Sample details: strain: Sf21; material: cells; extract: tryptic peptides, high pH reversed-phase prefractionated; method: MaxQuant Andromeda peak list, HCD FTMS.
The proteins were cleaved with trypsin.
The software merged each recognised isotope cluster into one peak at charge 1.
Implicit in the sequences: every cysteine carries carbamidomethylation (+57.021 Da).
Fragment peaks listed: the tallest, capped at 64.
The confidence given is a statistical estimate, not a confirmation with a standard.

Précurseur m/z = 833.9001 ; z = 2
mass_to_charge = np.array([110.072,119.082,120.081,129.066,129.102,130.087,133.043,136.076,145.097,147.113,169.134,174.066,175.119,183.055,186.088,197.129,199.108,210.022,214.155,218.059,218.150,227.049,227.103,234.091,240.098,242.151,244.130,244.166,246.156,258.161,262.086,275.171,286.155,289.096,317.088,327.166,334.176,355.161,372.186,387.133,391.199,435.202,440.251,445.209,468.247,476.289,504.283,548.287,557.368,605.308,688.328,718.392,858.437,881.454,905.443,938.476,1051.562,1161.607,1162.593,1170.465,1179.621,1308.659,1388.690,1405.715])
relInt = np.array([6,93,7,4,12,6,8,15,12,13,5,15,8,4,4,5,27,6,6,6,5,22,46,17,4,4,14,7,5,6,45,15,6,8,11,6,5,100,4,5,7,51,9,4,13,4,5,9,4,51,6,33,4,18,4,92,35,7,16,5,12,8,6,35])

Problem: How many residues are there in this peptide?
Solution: 15 amino acid residues.

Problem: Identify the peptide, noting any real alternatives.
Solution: TCPEQIGYLGICGAK, probability 99%

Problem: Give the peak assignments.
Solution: 129.066 (GA internal), 129.102 (y1-18), 130.087 (y1-17), 133.043 (immonium C(cam)), 136.076 (immonium Y), 147.113 (y1), 199.108 (PE-28 internal), 214.155 (QI-28 internal), 218.059 (CG internal), 218.150 (y2), 227.103 (PE internal), 234.091 (a2), 242.151 (QI internal), 262.086 (b2), 275.171 (y3), 289.096 (CGA internal), 334.176 (IGY internal), 355.161 (PEQ internal), 387.133 (CPE internal), 391.199 (GYLG internal), 435.202 (y4), 468.247 (PEQI internal), 548.287 (y5), 605.308 (y6), 688.328 (PEQIGY internal), 718.392 (y7), 881.454 (y8), 938.476 (y9), 1051.562 (y10), 1162.593 (y11-17), 1179.621 (y11), 1308.659 (y12), 1388.690 (y13-17), 1405.715 (y13)

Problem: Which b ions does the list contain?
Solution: b2.

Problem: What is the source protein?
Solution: Mediator of DNA damage checkpoint protein 1 (SFRICE_016061, A0A2H1W7Q8, Spodoptera frugiperda), residues 21 to 35; number of other genes with the same peptide: 1.

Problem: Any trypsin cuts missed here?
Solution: Zero.

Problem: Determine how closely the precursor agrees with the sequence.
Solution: Against the calculated m/z of 833.9000, the error is +0.1 ppm.